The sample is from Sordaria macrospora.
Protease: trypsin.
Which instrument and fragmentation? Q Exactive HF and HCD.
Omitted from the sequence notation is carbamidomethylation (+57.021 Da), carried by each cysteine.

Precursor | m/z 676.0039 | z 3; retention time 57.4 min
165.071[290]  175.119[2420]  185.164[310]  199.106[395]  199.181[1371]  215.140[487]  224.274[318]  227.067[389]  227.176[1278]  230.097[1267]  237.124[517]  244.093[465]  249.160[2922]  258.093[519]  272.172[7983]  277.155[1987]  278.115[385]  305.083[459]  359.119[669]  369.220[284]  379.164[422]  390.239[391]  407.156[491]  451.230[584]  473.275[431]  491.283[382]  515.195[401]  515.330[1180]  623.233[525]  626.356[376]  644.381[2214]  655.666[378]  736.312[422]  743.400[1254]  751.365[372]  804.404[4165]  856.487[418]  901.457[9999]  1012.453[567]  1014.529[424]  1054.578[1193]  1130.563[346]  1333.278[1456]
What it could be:
1) YLLTYNEDIPCEQLVR - 0.99
Mods: only the fixed ones
Molecular formula: C90H140N22O29S
Theoretical neutral mass: 2024.9877 Da
Matched intensity: 63%
Bonds covered: 8 of 15
Order not fixed by the main ion series: Y1-L2, Y5-D8, C11-E12, Q13-V15
Fragment annotation:
  175.119 y1+
  199.181 internal LL-CO
  215.140 internal LT
  227.176 internal LL
  230.097 internal PC-CO
  244.093 internal NE
  249.160 a2+
  258.093 internal PC
  277.155 b2+
  278.115 internal YN
  359.119 internal NED
  379.164 internal TYN
  390.239 b3+
  407.156 internal YNE
  451.230 y7++
  473.275 b4-H2O+
  491.283 b4+
  515.195 internal PCEQ
  515.330 y4+
  626.356 y5-H2O+
  751.365 b6-NH3+
  804.404 y6+
  901.457 y7+
  1012.453 b8+